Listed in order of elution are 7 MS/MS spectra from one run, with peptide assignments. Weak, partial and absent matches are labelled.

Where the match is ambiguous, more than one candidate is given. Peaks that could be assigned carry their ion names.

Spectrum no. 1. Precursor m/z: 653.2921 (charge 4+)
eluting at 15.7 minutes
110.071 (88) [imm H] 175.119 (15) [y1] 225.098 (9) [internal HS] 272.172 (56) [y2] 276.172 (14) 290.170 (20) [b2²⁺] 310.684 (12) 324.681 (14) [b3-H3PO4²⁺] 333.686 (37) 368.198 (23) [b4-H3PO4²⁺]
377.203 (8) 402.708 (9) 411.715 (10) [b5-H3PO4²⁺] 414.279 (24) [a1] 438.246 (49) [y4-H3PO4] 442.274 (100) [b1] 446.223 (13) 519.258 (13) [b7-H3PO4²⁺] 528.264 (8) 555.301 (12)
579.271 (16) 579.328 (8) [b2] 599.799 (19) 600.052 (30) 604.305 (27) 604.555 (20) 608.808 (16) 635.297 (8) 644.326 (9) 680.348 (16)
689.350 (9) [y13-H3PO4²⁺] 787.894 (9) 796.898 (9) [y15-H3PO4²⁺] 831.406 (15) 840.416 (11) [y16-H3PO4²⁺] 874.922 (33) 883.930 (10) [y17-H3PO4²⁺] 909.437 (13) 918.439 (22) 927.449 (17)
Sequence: [TMTpro]-HHS[Phospho]SSSQSGSSIQRHSPS[Phospho]PR - speculative, 35%; else [TMTpro]-HHSS[Phospho]SSQSGSSIQRHSPS[Phospho]PR - speculative, 25%; else [TMTpro]-HHSSS[Phospho]SQSGSSIQRHSPS[Phospho]PR - speculative, 15%; else [TMTpro]-HHSSSSQSGSSIQRHS[Phospho]PS[Phospho]PR - speculative, 10%
These differ only in where the modification sits.

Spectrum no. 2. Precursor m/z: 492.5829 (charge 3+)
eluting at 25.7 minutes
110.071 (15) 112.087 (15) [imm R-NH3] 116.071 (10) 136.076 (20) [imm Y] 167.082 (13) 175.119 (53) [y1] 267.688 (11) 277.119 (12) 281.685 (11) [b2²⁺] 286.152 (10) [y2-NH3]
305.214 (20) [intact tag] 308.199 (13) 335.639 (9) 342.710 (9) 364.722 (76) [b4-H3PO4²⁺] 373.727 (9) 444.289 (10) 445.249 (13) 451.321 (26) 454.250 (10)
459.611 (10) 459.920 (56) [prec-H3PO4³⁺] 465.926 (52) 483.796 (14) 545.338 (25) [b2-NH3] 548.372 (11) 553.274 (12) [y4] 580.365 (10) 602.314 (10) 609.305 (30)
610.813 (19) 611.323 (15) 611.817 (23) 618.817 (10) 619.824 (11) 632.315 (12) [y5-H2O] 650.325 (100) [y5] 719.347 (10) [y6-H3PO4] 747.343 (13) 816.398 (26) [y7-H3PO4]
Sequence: [TMTpro]-RTPS[Phospho]PSYQR - firm, 99%
Calculated mass: 1474.7254 Da
Cleavages seen: 4 of 8
Order taken from the database: R1-T2, P3-S4, S6-Q8

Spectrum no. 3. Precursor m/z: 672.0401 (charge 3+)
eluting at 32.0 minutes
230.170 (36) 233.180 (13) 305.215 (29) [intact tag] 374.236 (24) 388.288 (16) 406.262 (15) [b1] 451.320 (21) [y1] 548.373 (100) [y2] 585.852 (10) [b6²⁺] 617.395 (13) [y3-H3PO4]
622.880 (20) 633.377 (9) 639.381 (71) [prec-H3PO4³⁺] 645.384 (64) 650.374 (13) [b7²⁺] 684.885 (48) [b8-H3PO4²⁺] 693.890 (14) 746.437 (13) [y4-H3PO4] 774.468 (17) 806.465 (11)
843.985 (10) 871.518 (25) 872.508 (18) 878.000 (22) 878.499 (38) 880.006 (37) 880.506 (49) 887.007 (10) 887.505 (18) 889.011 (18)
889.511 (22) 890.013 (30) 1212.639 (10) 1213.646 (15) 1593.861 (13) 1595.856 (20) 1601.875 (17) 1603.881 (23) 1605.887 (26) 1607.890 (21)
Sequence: [TMTpro]-TSSTGK[TMTpro]ES[Phospho]PK[TMTpro] - firm, 99%
Calculated mass: 2013.0965 Da
Cleavages seen: 5 of 9
Order taken from the database: S2-K6

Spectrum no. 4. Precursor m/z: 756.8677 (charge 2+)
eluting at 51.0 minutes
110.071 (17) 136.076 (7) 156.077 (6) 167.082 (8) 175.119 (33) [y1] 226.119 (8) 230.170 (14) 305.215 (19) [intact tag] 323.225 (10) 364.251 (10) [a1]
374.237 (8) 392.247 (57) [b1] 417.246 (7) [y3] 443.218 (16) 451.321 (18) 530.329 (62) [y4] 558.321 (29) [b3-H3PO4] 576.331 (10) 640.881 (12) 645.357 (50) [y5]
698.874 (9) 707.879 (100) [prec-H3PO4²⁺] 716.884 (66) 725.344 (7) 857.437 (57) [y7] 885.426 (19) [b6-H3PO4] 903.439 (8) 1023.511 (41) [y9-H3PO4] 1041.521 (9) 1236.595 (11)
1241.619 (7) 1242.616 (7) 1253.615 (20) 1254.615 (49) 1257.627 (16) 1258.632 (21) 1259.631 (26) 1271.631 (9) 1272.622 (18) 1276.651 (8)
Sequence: [TMTpro]-SPS[Phospho]PDDILER - firm, 98%
Calculated mass: 1511.7193 Da
Cleavages seen: 6 of 9
Order taken from the database: P2-S3, P4-D5, L8-E9

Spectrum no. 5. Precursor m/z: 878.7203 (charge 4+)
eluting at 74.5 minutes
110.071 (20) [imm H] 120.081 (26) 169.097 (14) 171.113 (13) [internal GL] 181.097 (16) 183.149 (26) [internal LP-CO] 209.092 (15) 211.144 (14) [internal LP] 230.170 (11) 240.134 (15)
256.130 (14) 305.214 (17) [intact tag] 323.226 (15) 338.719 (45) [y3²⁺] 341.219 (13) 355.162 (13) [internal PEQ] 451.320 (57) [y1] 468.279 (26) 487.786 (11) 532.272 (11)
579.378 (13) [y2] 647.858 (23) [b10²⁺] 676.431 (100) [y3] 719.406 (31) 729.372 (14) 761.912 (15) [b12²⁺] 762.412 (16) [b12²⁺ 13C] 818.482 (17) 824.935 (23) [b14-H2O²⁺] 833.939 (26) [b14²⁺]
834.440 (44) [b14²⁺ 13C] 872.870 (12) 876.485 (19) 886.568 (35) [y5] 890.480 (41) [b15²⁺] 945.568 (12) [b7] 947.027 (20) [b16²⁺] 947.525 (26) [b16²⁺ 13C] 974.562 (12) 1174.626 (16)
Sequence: [TMTpro]-ATLLQGGPHDLDSGLLPTPEQT[Phospho]PLPQK[TMTpro] - fair, 65%; else [TMTpro]-ATLLQGGPHDLDSGLLPT[Phospho]PEQTPLPQK[TMTpro] - speculative, 25%
These differ only in where the modification sits.

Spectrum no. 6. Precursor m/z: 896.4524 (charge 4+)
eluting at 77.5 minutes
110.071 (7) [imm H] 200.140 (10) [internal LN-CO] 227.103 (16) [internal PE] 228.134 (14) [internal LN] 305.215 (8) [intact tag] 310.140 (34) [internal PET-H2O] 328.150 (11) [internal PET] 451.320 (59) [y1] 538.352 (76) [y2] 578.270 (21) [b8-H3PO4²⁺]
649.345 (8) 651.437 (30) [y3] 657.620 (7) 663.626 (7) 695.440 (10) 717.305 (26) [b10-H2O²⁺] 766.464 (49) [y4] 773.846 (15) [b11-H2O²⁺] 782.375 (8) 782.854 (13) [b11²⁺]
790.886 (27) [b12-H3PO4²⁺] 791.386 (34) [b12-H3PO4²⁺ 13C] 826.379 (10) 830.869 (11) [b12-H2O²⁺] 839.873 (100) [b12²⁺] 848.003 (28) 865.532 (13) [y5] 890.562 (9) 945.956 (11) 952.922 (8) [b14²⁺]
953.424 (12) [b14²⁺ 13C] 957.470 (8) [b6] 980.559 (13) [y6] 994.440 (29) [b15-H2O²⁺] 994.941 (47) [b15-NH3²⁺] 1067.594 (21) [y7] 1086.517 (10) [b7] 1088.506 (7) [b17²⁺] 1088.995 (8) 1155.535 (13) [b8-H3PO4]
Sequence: [TMTpro]-ENQGSHES[Phospho]PTLNPETVAINLSDVDLSK[TMTpro] - firm, 98%
Calculated mass: 3581.7747 Da
Cleavages seen: 13 of 26
Order taken from the database: E1-H6, S8-L11, P13-E14, T15-A17, I18-L20

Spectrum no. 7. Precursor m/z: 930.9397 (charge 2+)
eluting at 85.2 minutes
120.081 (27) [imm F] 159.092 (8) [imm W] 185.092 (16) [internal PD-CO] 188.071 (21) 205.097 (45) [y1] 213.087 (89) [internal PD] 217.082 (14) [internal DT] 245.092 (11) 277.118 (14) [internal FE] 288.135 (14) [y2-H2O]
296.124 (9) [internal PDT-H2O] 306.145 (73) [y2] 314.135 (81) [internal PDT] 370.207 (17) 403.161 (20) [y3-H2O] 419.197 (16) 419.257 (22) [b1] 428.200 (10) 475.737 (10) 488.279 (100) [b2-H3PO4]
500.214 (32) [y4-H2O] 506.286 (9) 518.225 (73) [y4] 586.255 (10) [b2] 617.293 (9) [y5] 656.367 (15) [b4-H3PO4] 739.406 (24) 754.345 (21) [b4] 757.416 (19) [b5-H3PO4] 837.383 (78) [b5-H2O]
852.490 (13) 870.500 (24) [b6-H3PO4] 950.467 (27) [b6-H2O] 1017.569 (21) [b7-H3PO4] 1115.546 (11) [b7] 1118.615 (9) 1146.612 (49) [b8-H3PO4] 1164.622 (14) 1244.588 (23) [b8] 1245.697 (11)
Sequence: [TMTpro]-NS[Phospho]PATLFEVPDTW - firm, 99%
Calculated mass: 1859.8667 Da
Cleavages seen: 8 of 12
Order taken from the database: P3-A4, T5-F7, P10-D11

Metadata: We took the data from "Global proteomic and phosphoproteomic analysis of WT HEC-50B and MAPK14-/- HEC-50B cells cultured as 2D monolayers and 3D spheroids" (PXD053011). The sample analysed here came from Homo sapiens. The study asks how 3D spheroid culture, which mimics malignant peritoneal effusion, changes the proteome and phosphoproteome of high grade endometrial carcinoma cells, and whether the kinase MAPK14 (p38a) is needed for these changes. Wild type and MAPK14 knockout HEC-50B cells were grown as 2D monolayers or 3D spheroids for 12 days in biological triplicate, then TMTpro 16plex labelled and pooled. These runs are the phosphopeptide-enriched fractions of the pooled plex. Recorded for this sample: strain: HEC-50B; material: cells; time: 12 days culture; extract: phosphopeptides (Fe-NTA enrichment); mixed conditions: wild type and MAPK14 knockout, 2D monolayer and 3D spheroid; fraction: 3. Enzyme used for proteolysis: trypsin. MS/MS on Orbitrap Exploris 480, fragmentation by HCD.